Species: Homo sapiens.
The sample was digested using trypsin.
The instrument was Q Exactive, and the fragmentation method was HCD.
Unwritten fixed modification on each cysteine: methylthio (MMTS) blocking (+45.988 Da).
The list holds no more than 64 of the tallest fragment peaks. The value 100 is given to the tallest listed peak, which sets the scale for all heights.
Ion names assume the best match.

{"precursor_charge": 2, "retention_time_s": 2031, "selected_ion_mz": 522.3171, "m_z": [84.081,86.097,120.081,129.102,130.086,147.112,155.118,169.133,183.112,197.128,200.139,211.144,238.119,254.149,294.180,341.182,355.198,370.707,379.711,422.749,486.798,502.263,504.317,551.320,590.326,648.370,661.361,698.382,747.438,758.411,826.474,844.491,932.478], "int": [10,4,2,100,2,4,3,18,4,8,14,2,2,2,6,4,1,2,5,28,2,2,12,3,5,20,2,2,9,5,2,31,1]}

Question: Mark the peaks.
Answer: immonium K-NH3 at 84.08; immonium L/I at 86.10; immonium F at 120.08; y1-H2O at 129.10; y1-NH3 at 130.09; y1 at 147.11; PV-CO internal at 169.13; b2-NH3 at 183.11; PV internal at 197.13; b2 at 200.14; PL internal at 211.14; PVG internal at 254.15; y2 at 294.18; PVGS internal at 341.18; GSPL internal at 355.20; y8++ at 422.75; y9++ at 486.80; y4 at 504.32; PVGSPL internal at 551.32; y6 at 648.37; y7 at 747.44; y8-H2O at 826.47; y8 at 844.49

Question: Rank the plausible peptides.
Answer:
- AKPVGSPLFK - very strong, 99%